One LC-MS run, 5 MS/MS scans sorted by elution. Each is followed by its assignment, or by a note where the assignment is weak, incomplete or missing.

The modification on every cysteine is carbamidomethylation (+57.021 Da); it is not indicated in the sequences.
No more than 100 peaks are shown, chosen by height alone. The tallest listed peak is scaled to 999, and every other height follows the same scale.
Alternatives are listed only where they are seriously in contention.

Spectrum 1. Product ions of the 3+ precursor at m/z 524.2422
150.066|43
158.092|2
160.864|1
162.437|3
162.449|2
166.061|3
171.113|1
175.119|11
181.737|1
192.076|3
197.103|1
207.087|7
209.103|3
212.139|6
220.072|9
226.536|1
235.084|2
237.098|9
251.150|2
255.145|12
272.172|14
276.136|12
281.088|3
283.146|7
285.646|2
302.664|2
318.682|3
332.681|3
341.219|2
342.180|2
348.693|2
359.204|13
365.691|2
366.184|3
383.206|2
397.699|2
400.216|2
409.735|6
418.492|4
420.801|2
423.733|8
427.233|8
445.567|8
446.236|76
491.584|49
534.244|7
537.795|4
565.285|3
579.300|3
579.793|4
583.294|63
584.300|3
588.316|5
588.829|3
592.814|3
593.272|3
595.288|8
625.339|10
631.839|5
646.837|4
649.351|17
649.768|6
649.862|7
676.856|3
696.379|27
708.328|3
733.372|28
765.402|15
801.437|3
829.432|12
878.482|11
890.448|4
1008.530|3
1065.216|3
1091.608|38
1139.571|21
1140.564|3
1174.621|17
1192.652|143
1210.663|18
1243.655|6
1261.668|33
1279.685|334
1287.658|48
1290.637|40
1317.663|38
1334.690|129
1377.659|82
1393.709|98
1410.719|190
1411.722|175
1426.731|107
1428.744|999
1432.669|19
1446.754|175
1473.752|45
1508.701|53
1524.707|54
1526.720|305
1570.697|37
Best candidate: LS(+79.97)TGRLS(+79.97)LHSSPR 80%; else LST(+79.97)GRLS(+79.97)LHSSPR 5%
Too few site-determining ions to place the modification firmly.
Assigned peaks, taking the likeliest candidate: 175.119 y1, 272.172 y2, 359.204 y3, 446.236 y4, 583.294 y5, 696.379 y6, 348.693 y6++, 1290.637 y11, 281.088 b2, 158.092 y1-NH3, 255.145 y2-NH3, 342.180 y3-NH3, 565.285 y5-H2O, 283.146 y5-H2O++, 765.402 y7-H3PO4, 383.206 y7-H3PO4++, 878.482 y8-H3PO4, 1091.608 y10-H3PO4, 1192.652 y11-H3PO4, 890.448 b8-H3PO4, 491.584 prec-H3PO4+++, 584.300 y5 isotope

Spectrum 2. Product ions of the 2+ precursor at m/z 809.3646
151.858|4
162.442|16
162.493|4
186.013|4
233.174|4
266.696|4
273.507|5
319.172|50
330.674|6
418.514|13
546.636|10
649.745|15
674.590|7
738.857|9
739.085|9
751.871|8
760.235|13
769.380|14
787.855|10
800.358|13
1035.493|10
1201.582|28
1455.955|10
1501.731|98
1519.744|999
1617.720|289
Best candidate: SRTASLTSGGS(+79.97)VDGSR 10%; else SRTAS(+79.97)LTSGGSVDGSR 10%; else S(+79.97)RTASLTSGGSVDGSR 10%; else SRTASLTS(+79.97)GGSVDGSR 10%
Too few site-determining ions to place the modification firmly.
Assigned peaks, taking the likeliest candidate: 319.172 y3, 1201.582 b13-H3PO4, 800.358 prec-H2O++, 1617.720 prec

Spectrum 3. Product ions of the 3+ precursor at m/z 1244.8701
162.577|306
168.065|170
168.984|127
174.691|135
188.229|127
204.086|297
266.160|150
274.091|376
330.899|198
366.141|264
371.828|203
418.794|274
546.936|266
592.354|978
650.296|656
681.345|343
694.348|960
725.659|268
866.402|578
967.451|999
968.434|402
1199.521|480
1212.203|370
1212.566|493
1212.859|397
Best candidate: HKLNVPETMT(+79.97)EVLDVSDEEGDDTMTGDGGEYLR 30%; else HKLNVPET(+79.97)MTEVLDVSDEEGDDTMTGDGGEYLR 30%
Too few site-determining ions to place the modification firmly.
Assigned peaks, taking the likeliest candidate: 694.348 y6, 866.402 y8, 967.451 y9, 1199.521 y11, 266.160 b2, 592.354 b5, 681.345 b12-H3PO4++, 1212.203 prec-H3PO4+++

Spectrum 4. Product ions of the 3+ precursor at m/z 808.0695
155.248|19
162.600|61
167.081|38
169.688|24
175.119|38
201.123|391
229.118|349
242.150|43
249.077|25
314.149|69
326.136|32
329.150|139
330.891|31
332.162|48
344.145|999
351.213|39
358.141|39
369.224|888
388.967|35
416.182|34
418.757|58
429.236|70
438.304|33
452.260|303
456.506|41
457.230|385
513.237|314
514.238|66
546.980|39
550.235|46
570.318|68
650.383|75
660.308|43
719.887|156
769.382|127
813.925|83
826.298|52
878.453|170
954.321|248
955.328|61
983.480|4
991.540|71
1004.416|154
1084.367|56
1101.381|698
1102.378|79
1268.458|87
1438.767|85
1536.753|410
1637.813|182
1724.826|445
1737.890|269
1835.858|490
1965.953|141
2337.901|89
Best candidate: DLDLIQSTPMESTLSLKT(+79.97)PPR 99%
Assigned peaks: 175.119 y1, 369.224 y3, 550.235 y4, 878.453 y7, 991.540 y8, 1536.753 y13, 1637.813 y14, 1724.826 y15, 1965.953 y17, 983.480 y17++, 229.118 b2, 344.145 b3, 457.230 b4, 570.318 b5, 351.213 y3-H2O, 452.260 y4-H3PO4, 1438.767 y13-H3PO4, 719.887 y13-H3PO4++, 813.925 y15-H3PO4++, 1835.858 y16-NH3, 326.136 b3-H2O, 201.123 a2, 429.236 a4, 242.150 int(IQ), 358.141 int(PME)

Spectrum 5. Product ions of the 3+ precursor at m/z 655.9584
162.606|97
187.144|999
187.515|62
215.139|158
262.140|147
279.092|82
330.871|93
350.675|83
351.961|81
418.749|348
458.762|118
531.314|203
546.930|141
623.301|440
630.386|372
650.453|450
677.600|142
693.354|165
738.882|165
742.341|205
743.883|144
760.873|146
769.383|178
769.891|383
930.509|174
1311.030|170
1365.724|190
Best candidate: TLS(+79.97)TS(+79.97)GESLYHVLGVDK 40%; else TLS(+79.97)TSGES(+79.97)LYHVLGVDK 35%; else T(+79.97)LSTS(+79.97)GESLYHVLGVDK 5%; else T(+79.97)LSTSGES(+79.97)LYHVLGVDK 5%
Too few site-determining ions to place the modification firmly.
Assigned peaks, taking the likeliest candidate: 262.140 y2, 531.314 y5, 630.386 y6, 930.509 y8, 742.341 y13++, 215.139 b2, 693.354 y13-H3PO4++, 743.883 y14-H3PO4++, 187.144 a2, 623.301 prec-H3PO4+++

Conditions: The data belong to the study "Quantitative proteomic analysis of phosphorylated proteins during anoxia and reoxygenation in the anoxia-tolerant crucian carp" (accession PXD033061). Species: Carassius carassius. Proteolysis was carried out with trypsin. Recorded on Q Exactive.